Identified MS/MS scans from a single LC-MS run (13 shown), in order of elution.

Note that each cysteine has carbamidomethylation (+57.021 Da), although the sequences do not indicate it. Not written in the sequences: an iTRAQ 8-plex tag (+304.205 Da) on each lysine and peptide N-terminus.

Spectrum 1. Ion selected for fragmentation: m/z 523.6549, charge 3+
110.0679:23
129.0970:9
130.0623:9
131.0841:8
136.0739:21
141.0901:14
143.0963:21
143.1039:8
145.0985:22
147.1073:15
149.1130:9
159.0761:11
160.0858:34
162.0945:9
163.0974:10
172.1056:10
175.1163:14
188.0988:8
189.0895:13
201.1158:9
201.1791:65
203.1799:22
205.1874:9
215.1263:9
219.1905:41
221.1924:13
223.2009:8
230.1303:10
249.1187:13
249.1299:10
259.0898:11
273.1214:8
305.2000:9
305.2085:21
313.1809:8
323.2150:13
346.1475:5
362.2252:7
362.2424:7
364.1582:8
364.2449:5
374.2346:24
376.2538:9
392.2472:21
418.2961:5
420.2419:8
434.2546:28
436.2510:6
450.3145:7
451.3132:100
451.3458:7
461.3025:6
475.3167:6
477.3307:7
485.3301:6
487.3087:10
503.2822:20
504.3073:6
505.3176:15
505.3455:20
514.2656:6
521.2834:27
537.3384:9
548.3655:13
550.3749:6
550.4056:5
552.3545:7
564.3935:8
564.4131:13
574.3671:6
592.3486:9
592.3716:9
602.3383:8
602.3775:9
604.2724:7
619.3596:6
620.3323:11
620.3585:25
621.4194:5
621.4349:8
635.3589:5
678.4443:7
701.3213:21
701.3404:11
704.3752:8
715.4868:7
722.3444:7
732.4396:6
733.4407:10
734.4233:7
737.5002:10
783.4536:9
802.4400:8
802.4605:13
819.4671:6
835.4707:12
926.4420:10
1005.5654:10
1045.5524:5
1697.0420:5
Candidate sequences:
1. ESVLSANIK, 99%
PTMs: only the fixed ones | Molecular formula: C55[13C]14H121N17[15N]2O21 | Precursor mass error: +2.2 ppm
Peak assignments:
m/z 273.1214: int. SAN
m/z 434.2546: b1
m/z 451.3132: y1
m/z 503.2822: b2-H2O
m/z 521.2834: b2
m/z 564.3935: y2
m/z 592.3716: a3
m/z 602.3383: b3-H2O
m/z 620.3585: b3
m/z 678.4443: y3
m/z 733.4407: b4
m/z 802.4605: b5-H2O
m/z 1005.5654: b7

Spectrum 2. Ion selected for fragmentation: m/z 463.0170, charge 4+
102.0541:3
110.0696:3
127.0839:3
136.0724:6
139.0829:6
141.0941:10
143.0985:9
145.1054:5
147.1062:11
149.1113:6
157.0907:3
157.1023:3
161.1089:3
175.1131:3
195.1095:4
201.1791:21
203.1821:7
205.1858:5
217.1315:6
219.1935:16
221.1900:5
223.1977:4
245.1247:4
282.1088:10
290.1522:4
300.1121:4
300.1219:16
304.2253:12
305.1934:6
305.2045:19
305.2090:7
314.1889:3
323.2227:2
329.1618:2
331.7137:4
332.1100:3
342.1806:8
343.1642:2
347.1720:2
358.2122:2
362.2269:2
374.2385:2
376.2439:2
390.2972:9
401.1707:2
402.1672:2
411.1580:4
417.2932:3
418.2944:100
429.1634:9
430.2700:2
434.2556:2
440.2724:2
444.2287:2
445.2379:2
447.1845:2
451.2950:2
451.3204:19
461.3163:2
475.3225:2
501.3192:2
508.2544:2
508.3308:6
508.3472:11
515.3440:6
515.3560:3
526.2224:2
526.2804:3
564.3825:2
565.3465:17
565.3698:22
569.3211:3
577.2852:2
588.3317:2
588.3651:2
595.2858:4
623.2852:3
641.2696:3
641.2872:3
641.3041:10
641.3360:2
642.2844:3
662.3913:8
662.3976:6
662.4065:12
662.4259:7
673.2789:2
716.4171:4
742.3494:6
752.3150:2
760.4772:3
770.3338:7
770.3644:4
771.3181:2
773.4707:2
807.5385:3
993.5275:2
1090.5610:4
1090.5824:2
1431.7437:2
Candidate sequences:
1. LPPFPSDEPGGK, 99%
PTMs: only the fixed ones | Molecular formula: C71[13C]14H133N19[15N]2O24 | Precursor mass error: +7.9 ppm
Peak assignments:
m/z 102.0541: imm(E)
m/z 282.1088: int. PSD-H2O
m/z 300.1219: int. PSD
m/z 331.7137: y4++
m/z 332.1100: int. SDE
m/z 342.1806: int. PPF
m/z 390.2972: a1
m/z 418.2944: b1
m/z 429.1634: int. PSDE
m/z 445.2379: y6-NH3++
m/z 451.3204: y1
m/z 508.3472: y2
m/z 515.3440: b2
m/z 565.3698: y3
m/z 662.4065: y4
m/z 993.5275: y7
m/z 1090.5610: y8
m/z 1431.7437: y11

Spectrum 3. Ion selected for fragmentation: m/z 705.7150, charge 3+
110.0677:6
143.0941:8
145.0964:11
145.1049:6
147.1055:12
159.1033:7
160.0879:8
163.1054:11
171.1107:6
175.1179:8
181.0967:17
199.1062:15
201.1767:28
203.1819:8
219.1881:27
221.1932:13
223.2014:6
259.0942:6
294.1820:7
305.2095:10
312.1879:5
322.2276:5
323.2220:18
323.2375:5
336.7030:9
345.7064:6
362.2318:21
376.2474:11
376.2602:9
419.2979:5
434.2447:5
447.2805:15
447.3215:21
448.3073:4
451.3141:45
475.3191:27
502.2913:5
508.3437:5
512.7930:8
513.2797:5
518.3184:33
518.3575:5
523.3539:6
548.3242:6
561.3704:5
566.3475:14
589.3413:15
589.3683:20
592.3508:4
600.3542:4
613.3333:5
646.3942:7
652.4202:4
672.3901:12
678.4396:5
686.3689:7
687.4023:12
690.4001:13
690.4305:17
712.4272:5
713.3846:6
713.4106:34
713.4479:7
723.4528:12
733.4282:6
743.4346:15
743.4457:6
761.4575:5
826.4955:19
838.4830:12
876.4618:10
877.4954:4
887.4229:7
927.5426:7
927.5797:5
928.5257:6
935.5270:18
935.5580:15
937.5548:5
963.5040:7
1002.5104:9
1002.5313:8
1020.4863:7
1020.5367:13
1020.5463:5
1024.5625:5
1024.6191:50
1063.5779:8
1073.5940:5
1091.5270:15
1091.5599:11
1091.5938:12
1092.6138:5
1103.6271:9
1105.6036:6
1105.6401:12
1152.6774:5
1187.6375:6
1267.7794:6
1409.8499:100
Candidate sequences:
1. AAAATADSGAPTIFDK, 99%
PTMs: only the fixed ones | Molecular formula: C79[13C]14H151N23[15N]2O30 | Precursor mass error: -11.2 ppm
Peak assignments:
m/z 305.2095: whole tag
m/z 376.2474: b1
m/z 419.2979: a2
m/z 447.2805: b2
m/z 451.3141: y1
m/z 512.7930: y6++
m/z 518.3184: b3
m/z 548.3242: y7++
m/z 566.3475: y2
m/z 589.3683: b4
m/z 672.3901: b5-H2O
m/z 690.4001: b5
m/z 713.3846: y11++
m/z 713.4106: y3
m/z 743.4346: b6-H2O
m/z 761.4575: b6
m/z 826.4955: y4
m/z 876.4618: b7
m/z 927.5426: y5
m/z 963.5040: b8
m/z 1002.5104: b9-H2O
m/z 1020.5367: b9
m/z 1091.5599: b10
m/z 1152.6774: y8

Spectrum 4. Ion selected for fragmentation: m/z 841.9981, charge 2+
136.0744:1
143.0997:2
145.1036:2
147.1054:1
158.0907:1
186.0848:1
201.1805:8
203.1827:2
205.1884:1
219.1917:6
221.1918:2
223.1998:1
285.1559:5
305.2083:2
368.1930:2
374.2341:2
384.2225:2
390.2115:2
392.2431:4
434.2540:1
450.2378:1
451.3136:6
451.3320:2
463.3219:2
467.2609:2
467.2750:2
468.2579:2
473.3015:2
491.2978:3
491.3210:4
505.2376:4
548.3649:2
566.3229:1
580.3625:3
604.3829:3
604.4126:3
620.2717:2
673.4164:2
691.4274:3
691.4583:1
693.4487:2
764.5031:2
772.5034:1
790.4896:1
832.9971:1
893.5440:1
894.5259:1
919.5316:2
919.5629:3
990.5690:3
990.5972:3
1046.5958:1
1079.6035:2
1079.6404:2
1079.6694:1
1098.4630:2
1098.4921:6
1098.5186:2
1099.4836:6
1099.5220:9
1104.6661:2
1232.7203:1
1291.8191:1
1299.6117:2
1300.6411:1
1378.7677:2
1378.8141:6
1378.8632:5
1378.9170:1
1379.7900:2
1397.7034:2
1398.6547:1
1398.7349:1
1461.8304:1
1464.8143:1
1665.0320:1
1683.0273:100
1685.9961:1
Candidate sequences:
1. SVLSVEALEK, 90%
PTMs: only the fixed ones | Molecular formula: C61[13C]14H131N17[15N]2O23 | Precursor mass error: -15.4 ppm
Peak assignments:
m/z 392.2431: b1
m/z 451.3136: y1
m/z 463.3219: a2
m/z 473.3015: b2-H2O
m/z 491.3210: b2
m/z 580.3625: y2
m/z 673.4164: b4-H2O
m/z 691.4274: b4
m/z 693.4487: y3
m/z 790.4896: b5
m/z 832.9971: parent-H2O++
m/z 919.5316: b6
m/z 990.5690: b7
m/z 1079.6404: y7
m/z 1232.7203: b9

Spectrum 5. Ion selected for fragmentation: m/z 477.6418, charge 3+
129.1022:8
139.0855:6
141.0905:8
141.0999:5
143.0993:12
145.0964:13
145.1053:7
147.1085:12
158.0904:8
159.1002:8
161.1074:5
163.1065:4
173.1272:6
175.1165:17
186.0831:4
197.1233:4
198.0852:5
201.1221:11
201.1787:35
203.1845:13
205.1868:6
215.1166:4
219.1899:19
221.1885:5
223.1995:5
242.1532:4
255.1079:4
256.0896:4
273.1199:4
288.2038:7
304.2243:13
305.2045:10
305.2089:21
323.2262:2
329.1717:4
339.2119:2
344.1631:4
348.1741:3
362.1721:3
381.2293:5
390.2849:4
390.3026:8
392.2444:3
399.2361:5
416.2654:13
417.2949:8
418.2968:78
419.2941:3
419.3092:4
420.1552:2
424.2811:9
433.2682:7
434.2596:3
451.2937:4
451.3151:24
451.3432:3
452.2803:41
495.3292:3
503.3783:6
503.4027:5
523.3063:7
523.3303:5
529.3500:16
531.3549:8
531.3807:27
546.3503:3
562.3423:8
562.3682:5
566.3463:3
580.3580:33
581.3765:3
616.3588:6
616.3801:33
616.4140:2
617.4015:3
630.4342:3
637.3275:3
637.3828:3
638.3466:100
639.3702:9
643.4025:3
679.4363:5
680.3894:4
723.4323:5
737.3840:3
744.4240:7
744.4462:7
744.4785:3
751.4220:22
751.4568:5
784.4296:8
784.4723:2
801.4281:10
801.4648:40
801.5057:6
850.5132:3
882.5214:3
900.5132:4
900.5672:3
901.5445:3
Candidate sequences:
1. LIVGQSIQLR, 99%
PTMs: only the fixed ones | Molecular formula: C57[13C]7H115N18[15N]O17 | Precursor mass error: +7.8 ppm
Peak assignments:
m/z 158.0904: y1-NH3
m/z 175.1165: y1
m/z 255.1079: int. GQS-H2O
m/z 273.1199: int. GQS
m/z 288.2038: y2
m/z 390.3026: a1
m/z 399.2361: y3-NH3
m/z 416.2654: y3
m/z 418.2968: b1
m/z 503.3783: a2
m/z 529.3500: y4
m/z 531.3807: b2
m/z 616.3801: y5
m/z 744.4462: y6
m/z 784.4296: y7-NH3
m/z 801.4648: y7
m/z 882.5214: y8-H2O
m/z 900.5132: y8

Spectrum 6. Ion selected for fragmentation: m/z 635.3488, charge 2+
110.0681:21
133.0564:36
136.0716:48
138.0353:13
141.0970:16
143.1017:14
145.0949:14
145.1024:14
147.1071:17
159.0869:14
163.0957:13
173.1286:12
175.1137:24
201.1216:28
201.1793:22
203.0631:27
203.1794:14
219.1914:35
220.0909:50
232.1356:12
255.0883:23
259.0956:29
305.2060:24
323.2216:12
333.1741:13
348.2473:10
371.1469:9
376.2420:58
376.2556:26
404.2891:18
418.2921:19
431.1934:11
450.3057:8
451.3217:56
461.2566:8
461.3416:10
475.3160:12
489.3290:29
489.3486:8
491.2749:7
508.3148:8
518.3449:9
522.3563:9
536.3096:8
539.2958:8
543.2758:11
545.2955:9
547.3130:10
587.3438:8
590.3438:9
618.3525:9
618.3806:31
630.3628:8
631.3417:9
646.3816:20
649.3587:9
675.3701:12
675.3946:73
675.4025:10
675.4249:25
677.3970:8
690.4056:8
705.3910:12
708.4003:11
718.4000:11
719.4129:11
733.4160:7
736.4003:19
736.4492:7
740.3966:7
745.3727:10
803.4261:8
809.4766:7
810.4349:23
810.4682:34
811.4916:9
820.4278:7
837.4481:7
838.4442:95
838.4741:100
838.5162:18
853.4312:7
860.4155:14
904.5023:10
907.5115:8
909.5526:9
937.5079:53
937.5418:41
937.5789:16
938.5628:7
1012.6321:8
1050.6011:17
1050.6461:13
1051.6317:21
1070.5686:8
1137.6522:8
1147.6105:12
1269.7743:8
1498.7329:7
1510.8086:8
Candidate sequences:
1. AIEGYVLSN, 99%
PTMs: only the fixed ones | Molecular formula: C50[13C]7H92N13[15N]O18 | Precursor mass error: -7.0 ppm
Peak assignments:
m/z 203.0631: y2-NH3
m/z 220.0909: y2
m/z 333.1741: y3
m/z 376.2556: b1
m/z 461.3416: a2
m/z 489.3290: b2
m/z 618.3806: b3
m/z 675.3946: b4
m/z 810.4682: a5
m/z 838.4741: b5
m/z 937.5418: b6
m/z 1050.6011: b7
m/z 1137.6522: b8

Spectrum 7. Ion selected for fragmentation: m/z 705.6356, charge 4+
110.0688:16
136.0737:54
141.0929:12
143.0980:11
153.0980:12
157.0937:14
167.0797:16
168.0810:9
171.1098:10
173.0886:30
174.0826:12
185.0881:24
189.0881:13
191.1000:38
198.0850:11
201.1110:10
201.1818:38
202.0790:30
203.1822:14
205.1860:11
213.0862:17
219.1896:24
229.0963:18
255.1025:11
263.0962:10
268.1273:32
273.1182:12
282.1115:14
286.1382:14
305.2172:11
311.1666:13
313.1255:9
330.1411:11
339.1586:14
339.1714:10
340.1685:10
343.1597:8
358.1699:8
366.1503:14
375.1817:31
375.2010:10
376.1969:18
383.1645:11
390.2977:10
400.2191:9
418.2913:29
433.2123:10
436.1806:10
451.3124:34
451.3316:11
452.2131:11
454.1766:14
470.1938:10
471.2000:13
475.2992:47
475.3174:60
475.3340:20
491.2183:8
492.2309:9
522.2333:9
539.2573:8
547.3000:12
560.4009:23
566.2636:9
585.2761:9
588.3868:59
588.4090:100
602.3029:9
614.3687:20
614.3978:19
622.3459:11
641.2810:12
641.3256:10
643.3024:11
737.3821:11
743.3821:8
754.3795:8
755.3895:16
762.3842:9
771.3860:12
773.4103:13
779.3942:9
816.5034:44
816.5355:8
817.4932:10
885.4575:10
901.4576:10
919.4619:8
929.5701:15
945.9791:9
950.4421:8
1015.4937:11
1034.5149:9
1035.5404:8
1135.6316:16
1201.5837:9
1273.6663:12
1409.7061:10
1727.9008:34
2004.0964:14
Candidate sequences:
1. LGIPMIYGIDAVHGHNNVYK, 90%
PTMs: only the fixed ones | Molecular formula: C115[13C]14H203N33[15N]2O33S | Precursor mass error: -9.9 ppm
Peak assignments:
m/z 110.0688: imm(H)
m/z 136.0737: imm(Y)
m/z 286.1382: int. GID
m/z 366.1503: int. HNN
m/z 390.2977: a1
m/z 418.2913: b1
m/z 451.3124: y1
m/z 475.3174: b2
m/z 491.2183: int. NNVY
m/z 560.4009: a3
m/z 588.4090: b3
m/z 614.3687: y2
m/z 779.3942: y11++
m/z 816.5034: b5
m/z 929.5701: b6
m/z 945.9791: y14++
m/z 1135.6316: y7
m/z 1727.9008: y13
m/z 2004.0964: y15

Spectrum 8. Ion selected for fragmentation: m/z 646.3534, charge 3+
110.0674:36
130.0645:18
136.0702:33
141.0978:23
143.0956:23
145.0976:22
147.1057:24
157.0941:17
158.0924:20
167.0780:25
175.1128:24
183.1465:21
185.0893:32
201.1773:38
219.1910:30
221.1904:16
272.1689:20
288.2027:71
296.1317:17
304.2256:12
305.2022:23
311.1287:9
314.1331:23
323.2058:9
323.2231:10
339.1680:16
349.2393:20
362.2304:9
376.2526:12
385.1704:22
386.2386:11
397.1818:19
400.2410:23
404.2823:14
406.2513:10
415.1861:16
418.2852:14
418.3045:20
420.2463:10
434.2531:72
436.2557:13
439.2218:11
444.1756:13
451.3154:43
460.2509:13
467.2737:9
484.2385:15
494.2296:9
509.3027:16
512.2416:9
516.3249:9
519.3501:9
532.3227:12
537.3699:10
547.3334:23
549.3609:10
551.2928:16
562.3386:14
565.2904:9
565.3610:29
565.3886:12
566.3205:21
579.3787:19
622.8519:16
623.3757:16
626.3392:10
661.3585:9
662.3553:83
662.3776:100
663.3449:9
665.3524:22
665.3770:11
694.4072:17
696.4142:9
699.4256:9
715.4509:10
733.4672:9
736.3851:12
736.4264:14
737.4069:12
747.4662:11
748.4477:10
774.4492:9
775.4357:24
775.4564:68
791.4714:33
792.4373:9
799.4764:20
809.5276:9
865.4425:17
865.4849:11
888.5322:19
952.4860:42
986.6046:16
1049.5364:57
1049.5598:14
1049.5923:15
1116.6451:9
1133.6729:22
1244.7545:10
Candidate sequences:
1. EIDLIPSEAVYDLR, 99%
PTMs: only the fixed ones | Molecular formula: C80[13C]7H141N20[15N]O28 | Precursor mass error: -3.9 ppm
Peak assignments:
m/z 158.0924: y1-NH3
m/z 288.2027: y2
m/z 314.1331: int. PSE
m/z 385.1704: int. PSEA
m/z 434.2531: b1
m/z 484.2385: int. PSEAV
m/z 519.3501: a2
m/z 547.3334: b2
m/z 662.3553: b3
m/z 665.3524: y5
m/z 736.3851: y6
m/z 775.4564: b4
m/z 865.4425: y7
m/z 888.5322: b5
m/z 952.4860: y8
m/z 1049.5364: y9

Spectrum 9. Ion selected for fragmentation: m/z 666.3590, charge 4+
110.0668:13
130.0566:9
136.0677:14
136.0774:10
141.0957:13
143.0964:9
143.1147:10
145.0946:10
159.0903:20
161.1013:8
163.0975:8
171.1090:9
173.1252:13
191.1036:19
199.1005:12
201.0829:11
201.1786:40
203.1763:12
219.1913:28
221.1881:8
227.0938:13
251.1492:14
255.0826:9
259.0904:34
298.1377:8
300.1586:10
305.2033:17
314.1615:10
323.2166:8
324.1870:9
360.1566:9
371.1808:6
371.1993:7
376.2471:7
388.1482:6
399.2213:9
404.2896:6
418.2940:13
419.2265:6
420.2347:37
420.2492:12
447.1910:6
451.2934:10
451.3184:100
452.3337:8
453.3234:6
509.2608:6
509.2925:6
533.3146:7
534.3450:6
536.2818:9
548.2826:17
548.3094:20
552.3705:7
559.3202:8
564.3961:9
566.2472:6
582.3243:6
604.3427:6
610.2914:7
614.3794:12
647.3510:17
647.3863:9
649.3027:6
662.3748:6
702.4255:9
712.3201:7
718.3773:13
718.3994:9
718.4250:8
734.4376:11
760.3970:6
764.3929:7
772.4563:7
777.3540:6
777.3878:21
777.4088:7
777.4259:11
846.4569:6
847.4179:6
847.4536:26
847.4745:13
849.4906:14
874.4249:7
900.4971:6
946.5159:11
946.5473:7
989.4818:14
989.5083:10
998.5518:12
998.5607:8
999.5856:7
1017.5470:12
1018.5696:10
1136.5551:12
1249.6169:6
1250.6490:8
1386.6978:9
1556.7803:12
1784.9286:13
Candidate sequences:
1. DIEDPDFIHIGIDINSIK, 99%
PTMs: only the fixed ones | Molecular formula: C106[13C]14H192N28[15N]2O37 | Precursor mass error: -15.2 ppm
Peak assignments:
m/z 360.1566: int. PDF
m/z 399.2213: int. IGID
m/z 420.2347: b1
m/z 451.3184: y1
m/z 533.3146: b2
m/z 564.3961: y2
m/z 662.3748: b3
m/z 777.3878: b4
m/z 989.4818: b6
m/z 1136.5551: b7
m/z 1249.6169: b8
m/z 1386.6978: b9
m/z 1556.7803: b11
m/z 1784.9286: b13

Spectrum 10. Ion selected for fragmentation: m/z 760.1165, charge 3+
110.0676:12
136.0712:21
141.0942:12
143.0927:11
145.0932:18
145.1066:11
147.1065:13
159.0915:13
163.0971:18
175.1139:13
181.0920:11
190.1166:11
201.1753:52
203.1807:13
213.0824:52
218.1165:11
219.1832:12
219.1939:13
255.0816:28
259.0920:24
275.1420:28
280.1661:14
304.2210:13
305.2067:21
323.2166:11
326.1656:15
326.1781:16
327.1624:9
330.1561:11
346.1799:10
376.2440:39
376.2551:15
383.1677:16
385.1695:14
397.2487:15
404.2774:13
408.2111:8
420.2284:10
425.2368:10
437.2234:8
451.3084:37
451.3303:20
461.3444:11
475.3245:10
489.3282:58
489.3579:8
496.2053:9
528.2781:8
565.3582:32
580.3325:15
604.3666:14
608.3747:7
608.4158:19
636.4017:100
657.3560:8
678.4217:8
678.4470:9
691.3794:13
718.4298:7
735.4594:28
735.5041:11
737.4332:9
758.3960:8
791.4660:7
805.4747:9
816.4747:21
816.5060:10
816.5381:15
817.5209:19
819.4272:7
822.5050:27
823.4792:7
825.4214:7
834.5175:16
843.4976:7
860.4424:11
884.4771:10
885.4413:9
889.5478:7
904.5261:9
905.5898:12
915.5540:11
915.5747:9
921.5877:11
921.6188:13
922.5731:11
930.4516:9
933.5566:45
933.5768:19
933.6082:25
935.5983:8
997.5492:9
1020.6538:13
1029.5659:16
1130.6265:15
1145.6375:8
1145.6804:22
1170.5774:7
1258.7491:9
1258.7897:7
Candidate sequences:
1. ALFPTVPDLVVSGINK, 99%
PTMs: only the fixed ones | Molecular formula: C92[13C]14H176N24[15N]2O28 | Precursor mass error: -12.3 ppm
Peak assignments:
m/z 346.1799: int. FPT
m/z 376.2551: b1
m/z 461.3444: a2
m/z 489.3282: b2
m/z 565.3582: y2
m/z 608.4158: a3
m/z 636.4017: b3
m/z 678.4470: y3
m/z 718.4298: y4-NH3
m/z 735.4594: y4
m/z 805.4747: y5-NH3
m/z 816.5060: b5-H2O
m/z 822.5050: y5
m/z 834.5175: b5
m/z 904.5261: y6-NH3
m/z 915.5540: b6-H2O
m/z 933.5768: b6
m/z 1020.6538: y7
m/z 1145.6375: b8
m/z 1258.7491: b9

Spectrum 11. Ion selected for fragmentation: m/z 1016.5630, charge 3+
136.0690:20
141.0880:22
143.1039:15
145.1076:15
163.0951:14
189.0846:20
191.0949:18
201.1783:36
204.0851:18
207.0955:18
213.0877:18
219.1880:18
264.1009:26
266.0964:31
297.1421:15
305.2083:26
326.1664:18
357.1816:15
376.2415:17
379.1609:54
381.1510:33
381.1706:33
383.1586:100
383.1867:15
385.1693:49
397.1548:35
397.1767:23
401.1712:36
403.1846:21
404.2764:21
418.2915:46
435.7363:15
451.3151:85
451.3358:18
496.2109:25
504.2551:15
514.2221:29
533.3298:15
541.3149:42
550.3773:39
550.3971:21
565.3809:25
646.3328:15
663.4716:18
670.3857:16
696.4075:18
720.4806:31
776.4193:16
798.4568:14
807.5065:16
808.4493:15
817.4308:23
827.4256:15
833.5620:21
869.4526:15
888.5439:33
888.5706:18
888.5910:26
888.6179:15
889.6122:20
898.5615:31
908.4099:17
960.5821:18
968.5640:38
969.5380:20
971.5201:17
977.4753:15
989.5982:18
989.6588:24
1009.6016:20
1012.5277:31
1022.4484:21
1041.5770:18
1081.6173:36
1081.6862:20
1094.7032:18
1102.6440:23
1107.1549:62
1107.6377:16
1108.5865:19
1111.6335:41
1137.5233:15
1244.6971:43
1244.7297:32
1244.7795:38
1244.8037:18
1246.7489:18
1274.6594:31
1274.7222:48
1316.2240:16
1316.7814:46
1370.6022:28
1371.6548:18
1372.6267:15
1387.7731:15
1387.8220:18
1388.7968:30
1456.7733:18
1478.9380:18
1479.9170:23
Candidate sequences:
1. VEHAQVLYPDIPSTVNFLGIVK, 99%
PTMs: only the fixed ones | Molecular formula: C128[13C]14H227N33[15N]2O38 | Precursor mass error: -21.1 ppm
Peak assignments:
m/z 404.2764: b1
m/z 451.3151: y1
m/z 533.3298: b2
m/z 541.3149: b7++
m/z 550.3773: y2
m/z 663.4716: y3
m/z 670.3857: b3
m/z 720.4806: y4
m/z 776.4193: b11-H2O++
m/z 833.5620: y5
m/z 968.5640: b6
m/z 1081.6173: b7
m/z 1094.7032: y7
m/z 1244.6971: b8
m/z 1456.7733: b10

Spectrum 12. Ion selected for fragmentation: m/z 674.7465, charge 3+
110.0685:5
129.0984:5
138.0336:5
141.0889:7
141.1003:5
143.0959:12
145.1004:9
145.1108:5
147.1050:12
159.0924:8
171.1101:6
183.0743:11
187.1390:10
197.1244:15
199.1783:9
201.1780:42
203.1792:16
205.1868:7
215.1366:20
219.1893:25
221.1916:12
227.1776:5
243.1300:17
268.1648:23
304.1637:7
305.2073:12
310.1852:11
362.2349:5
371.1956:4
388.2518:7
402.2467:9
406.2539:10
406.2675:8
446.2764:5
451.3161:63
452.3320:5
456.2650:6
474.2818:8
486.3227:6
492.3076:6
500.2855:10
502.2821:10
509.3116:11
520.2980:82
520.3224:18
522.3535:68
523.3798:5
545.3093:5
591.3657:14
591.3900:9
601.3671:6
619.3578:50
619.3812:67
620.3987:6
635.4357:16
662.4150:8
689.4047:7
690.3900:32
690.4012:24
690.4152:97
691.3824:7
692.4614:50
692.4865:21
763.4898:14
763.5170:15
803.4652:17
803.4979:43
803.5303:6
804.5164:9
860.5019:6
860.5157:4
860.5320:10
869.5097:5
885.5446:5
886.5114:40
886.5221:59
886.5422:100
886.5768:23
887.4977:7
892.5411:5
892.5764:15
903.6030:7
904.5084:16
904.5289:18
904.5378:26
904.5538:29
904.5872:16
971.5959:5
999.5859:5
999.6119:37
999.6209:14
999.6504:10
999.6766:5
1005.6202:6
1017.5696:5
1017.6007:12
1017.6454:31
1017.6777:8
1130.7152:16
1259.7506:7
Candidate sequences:
1. TNVALTLLEAGLAK, 99%
PTMs: only the fixed ones | Molecular formula: C77[13C]14H160N22[15N]2O26 | Precursor mass error: -8.4 ppm
Peak assignments:
m/z 215.1366: int. LT
m/z 406.2539: b1
m/z 451.3161: y1
m/z 492.3076: a2
m/z 520.2980: b2
m/z 522.3535: y2
m/z 591.3657: a3
m/z 601.3671: b3-H2O
m/z 619.3812: b3
m/z 635.4357: y3
m/z 662.4150: a4
m/z 690.4152: b4
m/z 692.4614: y4
m/z 763.4898: y5
m/z 803.4979: b5
m/z 886.5221: b6-H2O
m/z 887.4977: b6-NH3
m/z 892.5411: y6
m/z 904.5378: b6
m/z 999.6119: b7-H2O
m/z 1005.6202: y7
m/z 1130.7152: b8
m/z 1259.7506: b9

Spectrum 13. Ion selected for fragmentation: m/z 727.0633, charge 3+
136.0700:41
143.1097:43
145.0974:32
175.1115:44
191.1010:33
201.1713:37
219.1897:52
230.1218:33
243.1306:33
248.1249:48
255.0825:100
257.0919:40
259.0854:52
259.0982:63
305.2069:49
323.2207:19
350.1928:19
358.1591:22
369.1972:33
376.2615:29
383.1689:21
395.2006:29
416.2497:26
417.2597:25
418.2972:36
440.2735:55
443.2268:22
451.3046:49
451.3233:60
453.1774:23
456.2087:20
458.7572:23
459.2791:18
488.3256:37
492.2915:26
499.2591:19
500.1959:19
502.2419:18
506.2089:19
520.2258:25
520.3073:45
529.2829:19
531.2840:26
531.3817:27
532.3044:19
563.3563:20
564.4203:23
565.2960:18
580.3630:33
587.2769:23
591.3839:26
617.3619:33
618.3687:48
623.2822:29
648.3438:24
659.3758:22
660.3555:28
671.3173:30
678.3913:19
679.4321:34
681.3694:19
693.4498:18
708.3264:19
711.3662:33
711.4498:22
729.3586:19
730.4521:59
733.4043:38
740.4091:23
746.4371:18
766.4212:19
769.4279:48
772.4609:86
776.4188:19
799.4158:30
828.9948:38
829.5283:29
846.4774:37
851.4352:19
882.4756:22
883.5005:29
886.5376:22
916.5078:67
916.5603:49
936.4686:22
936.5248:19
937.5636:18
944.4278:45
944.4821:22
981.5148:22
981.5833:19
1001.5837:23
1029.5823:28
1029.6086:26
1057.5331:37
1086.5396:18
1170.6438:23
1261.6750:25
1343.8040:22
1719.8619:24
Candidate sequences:
1. SQPLADLLSICPEK, 90%
PTMs: only the fixed ones | Molecular formula: C82[13C]14H163N23[15N]2O29S | Precursor mass error: -22.9 ppm
Peak assignments:
m/z 451.3233: y1
m/z 520.3073: b2
m/z 580.3630: y2
m/z 617.3619: b3
m/z 681.3694: y9-NH3++
m/z 730.4521: b4
m/z 916.5078: b6
m/z 1029.5823: b7

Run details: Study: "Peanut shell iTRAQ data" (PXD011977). Taxon: Arachis hypogaea. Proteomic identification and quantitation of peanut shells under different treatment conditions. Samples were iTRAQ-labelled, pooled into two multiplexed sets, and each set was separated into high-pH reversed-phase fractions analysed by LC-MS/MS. Recorded for this sample: run type: fraction series; material: shell; extract: high-pH reversed-phase peptide fraction; itraq channels: mixed treatment conditions. Proteolysis: trypsin. Measurements were performed with TripleTOF 5600 as the instrument.